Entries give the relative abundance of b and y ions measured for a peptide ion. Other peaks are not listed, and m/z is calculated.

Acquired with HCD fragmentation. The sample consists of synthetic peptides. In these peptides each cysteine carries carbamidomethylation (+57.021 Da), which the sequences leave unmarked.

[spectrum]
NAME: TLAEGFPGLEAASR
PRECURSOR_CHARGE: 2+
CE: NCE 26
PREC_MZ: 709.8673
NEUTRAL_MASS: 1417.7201
| peak_mz | rel. int. (%) | assignment |
| :--- | :--- | :--- |
| 175.119 | 2 | y(1) |
| 215.139 | 21 | b(2) |
| 262.151 | 1 | y(2) |
| 286.176 | 12 | b(3) |
| 333.188 | 2 | y(3) |
| 400.717 | 9 | y(8)++ |
| 404.225 | 4 | y(4) |
| 415.219 | 5 | b(4) |
| 472.240 | 3 | b(5) |
| 474.251 | 2 | y(9)++ |
| 533.268 | 4 | y(5) |
| 602.801 | 5 | y(12)++ |
| 619.309 | 8 | b(6) |
| 646.352 | 1 | y(6) |
| 703.373 | 5 | y(7) |
| 800.426 | 100 | y(8) |
| 947.495 | 8 | y(9) |
| 1004.516 | 25 | y(10) |
| 1133.559 | 12 | y(11) |
| 1204.596 | 20 | y(12) |

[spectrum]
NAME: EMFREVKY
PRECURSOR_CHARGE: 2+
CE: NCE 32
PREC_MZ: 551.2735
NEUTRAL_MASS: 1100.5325
| peak_mz | rel. int. (%) | assignment |
| :--- | :--- | :--- |
| 182.081 | 67 | y(1) |
| 261.090 | 12 | b(2) |
| 310.176 | 46 | y(2) |
| 347.155 | 1 | b(5)++ |
| 409.245 | 6 | y(3) |
| 421.232 | 3 | y(6)++ |
| 460.737 | 21 | b(7)++ |
| 486.752 | 11 | y(7)++ |
| 538.287 | 1 | y(4) |
| 564.260 | 14 | b(4) |
| 693.302 | 69 | b(5) |
| 792.371 | 100 | b(6) |
| 841.457 | 42 | y(6) |
| 920.466 | 56 | b(7) |
| 972.497 | 6 | y(7) |

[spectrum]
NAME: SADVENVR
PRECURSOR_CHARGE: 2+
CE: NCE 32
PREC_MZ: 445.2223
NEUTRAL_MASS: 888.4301
| peak_mz | rel. int. (%) | assignment |
| :--- | :--- | :--- |
| 159.076 | 41 | b(2) |
| 175.119 | 35 | y(1) |
| 274.103 | 28 | b(3) |
| 274.187 | 7 | y(2) |
| 388.230 | 20 | y(3) |
| 517.273 | 58 | y(4) |
| 616.341 | 43 | y(5) |
| 731.368 | 100 | y(6) |
| 802.405 | 6 | y(7) |

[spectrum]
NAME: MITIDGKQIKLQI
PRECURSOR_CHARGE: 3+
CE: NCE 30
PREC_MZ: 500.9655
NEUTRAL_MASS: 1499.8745
| peak_mz | rel. int. (%) | assignment |
| :--- | :--- | :--- |
| 132.102 | 22 | y(1) |
| 245.132 | 23 | b(2) |
| 260.160 | 10 | y(2) |
| 464.303 | 14 | y(8)++ |
| 501.340 | 26 | y(4) |
| 521.816 | 16 | y(9)++ |
| 578.358 | 10 | y(10)++ |
| 614.424 | 9 | y(5) |
| 628.882 | 100 | y(11)++ |
| 685.424 | 30 | y(12)++ |
| 742.482 | 12 | y(6) |
| 927.599 | 7 | y(8) |
| 1042.625 | 12 | y(9) |

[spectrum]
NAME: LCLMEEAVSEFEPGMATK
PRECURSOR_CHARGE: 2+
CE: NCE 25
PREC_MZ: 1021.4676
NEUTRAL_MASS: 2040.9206
| peak_mz | rel. int. (%) | assignment |
| :--- | :--- | :--- |
| 147.113 | 2 | y(1) |
| 248.160 | 8 | y(2) |
| 274.122 | 27 | b(2) |
| 319.198 | 12 | y(3) |
| 387.206 | 28 | b(3) |
| 450.238 | 2 | y(4) |
| 507.260 | 3 | y(5) |
| 518.247 | 6 | b(4) |
| 604.312 | 94 | y(6) |
| 647.289 | 8 | b(5) |
| 698.327 | 1 | y(13)++ |
| 733.355 | 15 | y(7) |
| 776.332 | 10 | b(6) |
| 847.369 | 21 | b(7) |
| 880.423 | 25 | y(8) |
| 946.437 | 22 | b(8) |
| 1009.466 | 21 | y(9) |
| 1033.469 | 4 | b(9) |
| 1096.498 | 100 | y(10) |
| 1162.512 | 4 | b(10) |
| 1195.566 | 42 | y(11) |
| 1266.604 | 37 | y(12) |
| 1309.580 | 4 | b(11) |
| 1395.646 | 28 | y(13) |
| 1438.623 | 8 | b(12) |
| 1524.689 | 27 | y(14) |
| 1655.729 | 20 | y(15) |
| 1723.738 | 2 | b(15) |
| 1768.813 | 11 | y(16) |

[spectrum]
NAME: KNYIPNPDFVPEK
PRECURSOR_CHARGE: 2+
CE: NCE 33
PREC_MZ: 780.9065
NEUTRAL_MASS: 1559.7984
| peak_mz | rel. int. (%) | assignment |
| :--- | :--- | :--- |
| 147.113 | 13 | y(1) |
| 243.145 | 14 | b(2) |
| 276.155 | 9 | y(2) |
| 373.208 | 100 | y(3) |
| 406.208 | 14 | b(3) |
| 471.738 | 1 | b(8)++ |
| 472.277 | 11 | y(4) |
| 519.293 | 26 | b(4) |
| 616.345 | 1 | b(5) |
| 619.345 | 9 | y(5) |
| 643.332 | 3 | b(11)++ |
| 730.388 | 6 | b(6) |
| 831.425 | 20 | y(7) |
| 942.468 | 8 | b(8) |
| 945.468 | 4 | y(8) |
| 1042.520 | 78 | y(9) |
| 1089.536 | 6 | b(9) |
| 1155.604 | 8 | y(10) |
| 1188.605 | 15 | b(10) |
| 1318.668 | 5 | y(11) |
| 1432.711 | 4 | y(12) |

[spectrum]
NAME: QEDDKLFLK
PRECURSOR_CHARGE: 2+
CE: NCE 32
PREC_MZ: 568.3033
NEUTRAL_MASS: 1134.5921
| peak_mz | rel. int. (%) | assignment |
| :--- | :--- | :--- |
| 147.113 | 100 | y(1) |
| 258.108 | 9 | b(2) |
| 260.197 | 50 | y(2) |
| 324.726 | 2 | y(5)++ |
| 382.239 | 15 | y(6)++ |
| 407.265 | 39 | y(3) |
| 439.753 | 11 | y(7)++ |
| 504.274 | 7 | y(8)++ |
| 520.349 | 24 | y(4) |
| 616.257 | 3 | b(5) |
| 648.444 | 28 | y(5) |
| 729.341 | 3 | b(6) |
| 763.471 | 16 | y(6) |
| 876.410 | 4 | b(7) |
| 878.498 | 48 | y(7) |
| 989.494 | 12 | b(8) |
| 1007.541 | 19 | y(8) |

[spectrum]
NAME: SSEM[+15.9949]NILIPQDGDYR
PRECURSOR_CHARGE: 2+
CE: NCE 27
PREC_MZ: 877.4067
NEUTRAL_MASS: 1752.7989
| peak_mz | rel. int. (%) | assignment |
| :--- | :--- | :--- |
| 175.119 | 2 | y(1) |
| 338.182 | 7 | y(2) |
| 451.149 | 2 | b(4) |
| 510.231 | 4 | y(4) |
| 565.192 | 4 | b(5) |
| 625.258 | 2 | y(5) |
| 678.276 | 11 | b(6) |
| 791.360 | 10 | b(7) |
| 850.369 | 100 | y(7) |
| 904.444 | 9 | b(8) |
| 963.453 | 16 | y(8) |
| 1076.537 | 28 | y(9) |
| 1189.621 | 3 | y(10) |
| 1303.664 | 3 | y(11) |

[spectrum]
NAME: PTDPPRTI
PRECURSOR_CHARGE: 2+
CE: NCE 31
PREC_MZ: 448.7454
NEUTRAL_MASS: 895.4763
| peak_mz | rel. int. (%) | assignment |
| :--- | :--- | :--- |
| 132.102 | 1 | y(1) |
| 199.108 | 5 | b(2) |
| 292.182 | 3 | y(5)++ |
| 314.135 | 7 | b(3) |
| 389.251 | 2 | y(3) |
| 486.303 | 5 | y(4) |
| 583.356 | 100 | y(5) |
| 698.383 | 5 | y(6) |
| 799.431 | 10 | y(7) |

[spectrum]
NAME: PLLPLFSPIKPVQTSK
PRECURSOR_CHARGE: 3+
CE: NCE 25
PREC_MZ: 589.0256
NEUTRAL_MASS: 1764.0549
| peak_mz | rel. int. (%) | assignment |
| :--- | :--- | :--- |
| 211.144 | 34 | b(2) |
| 324.228 | 22 | b(3) |
| 499.306 | 2 | y(9)++ |
| 542.822 | 2 | y(10)++ |
| 616.356 | 2 | y(11)++ |
| 659.372 | 5 | y(6) |
| 672.898 | 2 | y(12)++ |
| 721.424 | 100 | y(13)++ |
| 768.465 | 2 | b(7) |
| 777.966 | 44 | y(14)++ |
| 787.467 | 1 | y(7) |
| 834.508 | 9 | y(15)++ |
| 978.602 | 1 | b(9) |
| 997.604 | 2 | y(9) |

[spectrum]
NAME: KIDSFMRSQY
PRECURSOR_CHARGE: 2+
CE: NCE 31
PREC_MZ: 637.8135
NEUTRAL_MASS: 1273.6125
| peak_mz | rel. int. (%) | assignment |
| :--- | :--- | :--- |
| 182.081 | 10 | y(1) |
| 242.186 | 9 | b(2) |
| 357.213 | 9 | b(3) |
| 397.172 | 1 | y(3) |
| 444.245 | 2 | b(4) |
| 483.247 | 1 | b(8)++ |
| 547.277 | 9 | b(9)++ |
| 553.273 | 6 | y(4) |
| 591.314 | 2 | b(5) |
| 684.313 | 12 | y(5) |
| 722.354 | 2 | b(6) |
| 831.382 | 11 | y(6) |
| 918.414 | 42 | y(7) |
| 965.487 | 2 | b(8) |
| 1033.441 | 100 | y(8) |
| 1093.546 | 2 | b(9) |
| 1146.525 | 42 | y(9) |

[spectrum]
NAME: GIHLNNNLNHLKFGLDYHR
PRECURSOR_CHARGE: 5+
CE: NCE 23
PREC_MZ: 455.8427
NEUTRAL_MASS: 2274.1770
| peak_mz | rel. int. (%) | assignment |
| :--- | :--- | :--- |
| 156.593 | 4 | y(2)++ |
| 171.113 | 7 | b(2) |
| 175.119 | 9 | y(1) |
| 238.124 | 52 | y(3)++ |
| 295.638 | 2 | y(4)++ |
| 303.152 | 6 | y(7)+++ |
| 308.172 | 13 | b(3) |
| 312.178 | 14 | y(2) |
| 352.180 | 5 | y(5)++ |
| 380.690 | 14 | y(6)++ |
| 382.196 | 9 | b(7)++ |
| 383.545 | 2 | y(9)+++ |
| 421.256 | 10 | b(4) |
| 429.232 | 23 | y(10)+++ |
| 454.225 | 19 | y(7)++ |
| 467.246 | 100 | y(11)+++ |
| 475.241 | 15 | y(3) |
| 504.941 | 77 | y(12)+++ |
| 505.944 | 8 | b(13)+++ |
| 518.272 | 14 | y(8)++ |
| 535.299 | 20 | b(5) |
| 542.955 | 34 | y(13)+++ |
| 564.289 | 5 | b(10)++ |
| 574.814 | 16 | y(9)++ |
| 580.969 | 7 | y(14)+++ |
| 590.268 | 17 | y(4) |
| 600.988 | 8 | b(16)+++ |
| 643.344 | 13 | y(10)++ |
| 649.342 | 23 | b(6) |
| 700.365 | 6 | y(11)++ |
| 703.352 | 2 | y(5) |
| 760.374 | 8 | y(6) |
| 763.385 | 14 | b(7) |
| 907.442 | 5 | y(7) |

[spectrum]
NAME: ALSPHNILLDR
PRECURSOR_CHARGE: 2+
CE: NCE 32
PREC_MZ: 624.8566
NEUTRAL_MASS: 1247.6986
| peak_mz | rel. int. (%) | assignment |
| :--- | :--- | :--- |
| 175.119 | 27 | y(1) |
| 185.128 | 28 | b(2) |
| 272.160 | 9 | b(3) |
| 290.146 | 5 | y(2) |
| 403.230 | 9 | y(3) |
| 440.754 | 100 | y(7)++ |
| 489.280 | 95 | y(8)++ |
| 506.272 | 4 | b(5) |
| 516.314 | 19 | y(4) |
| 532.796 | 31 | y(9)++ |
| 589.338 | 4 | y(10)++ |
| 620.315 | 4 | b(6) |
| 629.398 | 20 | y(5) |
| 733.399 | 3 | b(7) |
| 743.441 | 58 | y(6) |
| 846.483 | 2 | b(8) |
| 880.500 | 21 | y(7) |
| 959.567 | 1 | b(9) |
| 977.553 | 38 | y(8) |
| 1064.585 | 20 | y(9) |
| 1074.594 | 2 | b(10) |